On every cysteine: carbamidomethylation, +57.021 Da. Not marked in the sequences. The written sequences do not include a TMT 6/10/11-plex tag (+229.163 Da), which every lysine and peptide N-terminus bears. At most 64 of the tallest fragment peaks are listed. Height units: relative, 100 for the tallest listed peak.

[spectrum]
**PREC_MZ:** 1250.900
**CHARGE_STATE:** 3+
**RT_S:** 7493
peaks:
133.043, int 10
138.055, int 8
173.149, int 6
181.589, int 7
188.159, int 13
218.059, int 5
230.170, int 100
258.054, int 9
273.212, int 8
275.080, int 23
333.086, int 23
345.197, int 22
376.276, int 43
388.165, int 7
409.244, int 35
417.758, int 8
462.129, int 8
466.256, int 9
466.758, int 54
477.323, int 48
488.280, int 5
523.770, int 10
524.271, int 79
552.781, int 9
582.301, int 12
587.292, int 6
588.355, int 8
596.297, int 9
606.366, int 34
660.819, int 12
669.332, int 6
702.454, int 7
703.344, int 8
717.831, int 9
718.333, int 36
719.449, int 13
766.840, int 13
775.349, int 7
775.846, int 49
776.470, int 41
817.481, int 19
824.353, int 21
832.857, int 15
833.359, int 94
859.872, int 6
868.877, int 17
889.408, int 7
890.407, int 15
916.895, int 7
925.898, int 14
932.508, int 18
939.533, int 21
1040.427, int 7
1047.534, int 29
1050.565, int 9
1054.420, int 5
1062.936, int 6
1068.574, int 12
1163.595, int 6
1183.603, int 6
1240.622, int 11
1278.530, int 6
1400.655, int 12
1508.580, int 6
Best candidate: DKDDDGSEDDDANCNLICGDEYGLETK
Probability: 99%
PTMs: only the fixed ones; Molecular formula: C144[13C]12H243N36[15N]3O63S2; Calculated mass: 3749.6765 Da; Matched intensity: 85%; Bond coverage: 24 of 26; Observed mass: 3749.678 Da; Stretches of unproven order: C14-N15
Ions assigned:
133.043	imm(C(cam))
218.059	internal-CG
230.170	cleaved tag
275.080	internal-NC
333.086	internal-CGD
345.197	b1
376.276	y1
388.165	internal-CNL
409.244	b3 2+
462.129	internal-CGDE
466.758	b4 2+
477.323	y2
524.271	b5 2+
552.781	b6 2+
587.292	b7-H2O 2+
588.355	y3-H2O
596.297	b7 2+
606.366	y3
660.819	b8 2+
702.454	b2
703.344	internal-KDDD
718.333	b9 2+
719.449	y4
766.840	b10-H2O 2+
775.846	b10 2+
776.470	y5
817.481	b3
824.353	b11-H2O 2+
833.359	b11 2+
859.872	b12-H2O 2+
868.877	b12 2+
916.895	b13-H2O 2+
925.898	b13 2+
932.508	b4
939.533	y6
1047.534	b5
1050.565	y7-H2O
1054.420	b15-NH3 2+
1062.936	b15 2+
1068.574	y7
1183.603	y8
1240.622	y9
1400.655	y10

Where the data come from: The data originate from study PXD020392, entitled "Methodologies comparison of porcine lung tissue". organism=Sus scrofa domesticus. For digestion, trypsin was used. Fragmentation was carried out by HCD, with Orbitrap Fusion Lumos as the instrument.